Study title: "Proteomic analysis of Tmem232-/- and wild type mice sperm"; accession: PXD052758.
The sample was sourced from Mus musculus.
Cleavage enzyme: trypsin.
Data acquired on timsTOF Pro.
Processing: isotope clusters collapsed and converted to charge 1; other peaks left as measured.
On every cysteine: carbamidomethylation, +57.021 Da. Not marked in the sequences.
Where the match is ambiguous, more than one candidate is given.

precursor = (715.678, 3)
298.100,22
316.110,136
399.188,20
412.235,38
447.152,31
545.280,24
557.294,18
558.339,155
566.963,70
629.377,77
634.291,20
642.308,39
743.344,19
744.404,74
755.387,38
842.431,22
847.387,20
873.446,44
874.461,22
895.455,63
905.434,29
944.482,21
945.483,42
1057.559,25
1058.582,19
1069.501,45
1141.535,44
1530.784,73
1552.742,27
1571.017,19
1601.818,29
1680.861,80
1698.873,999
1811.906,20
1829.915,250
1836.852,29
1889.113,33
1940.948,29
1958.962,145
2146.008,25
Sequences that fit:
* DAEMPATEKDLAEDAPWKK 0.99
Mods: none
Calculated monoisotopic mass: 2144.0096 Da
Intensity explained: 79%
Cleavages seen: 11 of 18
Taxon: Mus musculus
Measured neutral mass: 2144.012 Da
Interpreted peaks:
298.100	b3-H2O+
316.110	b3+
399.188	int PATE
412.235	int PWK
447.152	b4+
558.339	y4+
629.377	y5+
642.308	int PATEKD
744.404	y6+
873.446	y7+
944.482	y8+
1057.559	y9+
1530.784	y13+
1601.818	y14+
1680.861	y15-H2O+
1698.873	y15+
1811.906	y16-H2O+
1829.915	y16+
1940.948	y17-H2O+
1958.962	y17+